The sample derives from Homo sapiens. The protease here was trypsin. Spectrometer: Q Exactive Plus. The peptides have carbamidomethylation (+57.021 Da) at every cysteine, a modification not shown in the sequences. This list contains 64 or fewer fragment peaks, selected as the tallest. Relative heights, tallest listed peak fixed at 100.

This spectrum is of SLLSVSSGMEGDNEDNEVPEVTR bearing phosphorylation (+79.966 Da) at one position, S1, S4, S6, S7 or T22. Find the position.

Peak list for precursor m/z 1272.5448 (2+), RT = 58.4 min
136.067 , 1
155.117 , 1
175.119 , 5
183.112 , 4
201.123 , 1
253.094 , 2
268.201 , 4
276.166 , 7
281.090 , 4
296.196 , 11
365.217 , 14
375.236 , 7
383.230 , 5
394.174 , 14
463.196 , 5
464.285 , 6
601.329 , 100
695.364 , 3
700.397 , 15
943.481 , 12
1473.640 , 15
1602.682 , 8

The fragment evidence, b2+ at 281.090 and b3+ at 394.174, agrees with S1 but not with S4. A fit to b2+ at 281.090 and b3+ at 394.174 is obtained with S1 and not with S6. The fragment evidence, b2+ at 281.090 and b3+ at 394.174, agrees with S1 but not with S7. The answer is S1, corresponding to S[Phospho]LLSVSSGMEGDNEDNEVPEVTR.

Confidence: good
Peaks accounted for: {"y1+": 175.119, "y2+": 276.166, "y3+": 375.236, "y5+": 601.329, "y6+": 700.397, "y8+": 943.481, "y13+": 1473.640, "y14+": 1602.682, "b2+": 281.090, "b3+": 394.174, "b2-H3PO4+": 183.112, "b3-H3PO4+": 296.196, "b4-H3PO4+": 383.230, "b4-H2O+": 463.196, "a2+": 253.094, "int(LS)": 201.123}